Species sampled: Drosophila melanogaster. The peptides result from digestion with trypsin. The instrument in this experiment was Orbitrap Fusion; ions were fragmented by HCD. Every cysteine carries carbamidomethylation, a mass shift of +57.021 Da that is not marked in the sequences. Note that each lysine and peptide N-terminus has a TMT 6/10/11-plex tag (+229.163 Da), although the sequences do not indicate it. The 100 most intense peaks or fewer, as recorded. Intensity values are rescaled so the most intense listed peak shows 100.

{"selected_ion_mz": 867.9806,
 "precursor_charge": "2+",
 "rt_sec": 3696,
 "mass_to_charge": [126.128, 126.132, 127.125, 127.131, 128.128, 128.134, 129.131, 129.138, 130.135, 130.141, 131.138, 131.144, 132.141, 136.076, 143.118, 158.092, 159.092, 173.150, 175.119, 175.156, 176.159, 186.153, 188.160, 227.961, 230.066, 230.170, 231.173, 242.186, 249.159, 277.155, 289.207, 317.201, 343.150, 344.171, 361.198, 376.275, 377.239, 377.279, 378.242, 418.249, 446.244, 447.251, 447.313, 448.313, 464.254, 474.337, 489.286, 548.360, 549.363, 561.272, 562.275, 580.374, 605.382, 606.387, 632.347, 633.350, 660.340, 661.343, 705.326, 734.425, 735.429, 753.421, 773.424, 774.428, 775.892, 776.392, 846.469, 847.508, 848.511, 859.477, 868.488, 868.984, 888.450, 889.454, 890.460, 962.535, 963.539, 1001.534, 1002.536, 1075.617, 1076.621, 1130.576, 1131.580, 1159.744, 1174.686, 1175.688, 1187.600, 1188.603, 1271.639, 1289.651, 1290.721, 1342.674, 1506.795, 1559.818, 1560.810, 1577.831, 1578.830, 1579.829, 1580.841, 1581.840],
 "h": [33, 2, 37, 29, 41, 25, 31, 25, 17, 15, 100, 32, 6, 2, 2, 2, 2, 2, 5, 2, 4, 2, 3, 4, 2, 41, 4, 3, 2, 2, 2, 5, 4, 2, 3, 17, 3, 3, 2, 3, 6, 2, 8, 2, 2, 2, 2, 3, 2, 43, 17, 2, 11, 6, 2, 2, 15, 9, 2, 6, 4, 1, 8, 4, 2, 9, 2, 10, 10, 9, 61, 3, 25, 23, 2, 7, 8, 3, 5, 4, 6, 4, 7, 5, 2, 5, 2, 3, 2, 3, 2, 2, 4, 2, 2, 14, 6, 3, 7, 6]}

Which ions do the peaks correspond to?
y1 +K	376.275
y2 +A	447.313
y3 +T	548.360
y4 +G	605.382
y5 +E	734.425
y6 +L	847.508
y7 +D	962.535
y8 +I	1075.617
y9 +V	1174.686
b1 +S	317.201
b2 +E	446.244
b3 +D	561.272
b4 +V	660.340
b5 +I	773.424
b6 +D	888.450
b7 +L	1001.534
b8 +E	1130.576
b9 +G	1187.600
a1	289.207
a2	418.249
a4	632.347
cleaved tag	230.170
reporter	126.128
reporter	126.132
reporter	127.125
reporter	127.131
reporter	128.128
reporter	128.134
reporter	129.131
reporter	129.138
reporter	130.135
reporter	130.141
reporter	131.138
reporter	131.144
reporter M+1	132.141
cleaved tag M+1	231.173
y1 M+1	377.279
b2 M+1	447.251
y2 M+1	448.313
y3 M+1	549.363
b3 M+1	562.275
y4 M+1	606.387
b4 M+1	661.343
y5 M+1	735.429
b5 M+1	774.428
y6 M+1	848.511
b6 M+1	889.454
b6 M+2	890.460
y7 M+1	963.539
b9 M+1	1188.603

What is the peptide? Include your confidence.
SEDVIDLEGTAK (confidence 99%)

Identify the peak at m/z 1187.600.
m/z 1187.600 is assigned as b9, that is, the first 9 residues (SEDVIDLEG), charge 1+.

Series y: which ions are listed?
y1, y2, y3, y4, y5, y6, y7, y8 and y9.

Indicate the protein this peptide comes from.
Papilin (Ppn, Q868Z9), residues 733 to 744; it is shared, with other genes numbering 1.

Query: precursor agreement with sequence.
The computed m/z is 867.9799; the error is therefore +0.8 ppm.